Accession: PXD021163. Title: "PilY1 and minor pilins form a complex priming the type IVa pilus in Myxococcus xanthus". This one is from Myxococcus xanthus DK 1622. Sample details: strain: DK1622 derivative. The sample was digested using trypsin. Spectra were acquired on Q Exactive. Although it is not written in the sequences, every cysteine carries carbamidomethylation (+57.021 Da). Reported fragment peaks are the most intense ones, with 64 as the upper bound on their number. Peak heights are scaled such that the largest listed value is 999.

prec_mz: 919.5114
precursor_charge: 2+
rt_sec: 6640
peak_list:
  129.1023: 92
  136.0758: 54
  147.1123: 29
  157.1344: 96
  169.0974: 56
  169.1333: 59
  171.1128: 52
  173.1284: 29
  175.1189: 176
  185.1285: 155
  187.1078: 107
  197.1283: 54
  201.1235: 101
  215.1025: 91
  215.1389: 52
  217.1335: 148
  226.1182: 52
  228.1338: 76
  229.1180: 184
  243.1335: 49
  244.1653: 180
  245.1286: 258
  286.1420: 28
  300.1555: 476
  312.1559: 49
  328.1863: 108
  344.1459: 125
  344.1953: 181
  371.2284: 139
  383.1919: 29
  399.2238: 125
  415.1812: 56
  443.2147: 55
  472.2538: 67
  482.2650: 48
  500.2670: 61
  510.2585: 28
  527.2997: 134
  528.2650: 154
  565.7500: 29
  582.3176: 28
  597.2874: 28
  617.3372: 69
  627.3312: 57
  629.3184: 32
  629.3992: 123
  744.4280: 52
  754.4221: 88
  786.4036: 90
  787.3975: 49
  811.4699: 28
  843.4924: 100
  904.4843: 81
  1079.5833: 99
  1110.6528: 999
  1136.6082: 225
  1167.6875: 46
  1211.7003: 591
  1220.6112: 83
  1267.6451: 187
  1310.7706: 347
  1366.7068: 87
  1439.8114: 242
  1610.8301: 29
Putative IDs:
#1 ALDVEVTPAVVDLLVER (very likely, 90%)
Calculated mass: 1837.0197 Da; Intensity explained: 61%; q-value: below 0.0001; Protein: ClpA/B family protein (MXAN_1484, Q1DC82); Residues the ladder does not order: A1-L2, P8-V10, L13-E16
Fragment assignments: 157.1344 [a2], 169.0974 [internal PA], 171.1128 [internal AV], 173.1284 [internal VT-CO], 175.1189 [y1], 185.1285 [b2], 187.1078 [internal DV-CO], 201.1235 [internal VT], 215.1025 [internal DV], 229.1180 [internal LD], 300.1555 [b3], 328.1863 [internal LDV], 344.1459 [internal DVE], 371.2284 [a4], 399.2238 [b4], 443.2147 [internal DVEV], 510.2585 [b5-H2O], 528.2650 [b5], 627.3312 [b6], 629.3992 [y5], 744.4280 [y6], 843.4924 [y7], 1110.6528 [y10], 1211.7003 [y11], 1310.7706 [y12], 1439.8114 [y13]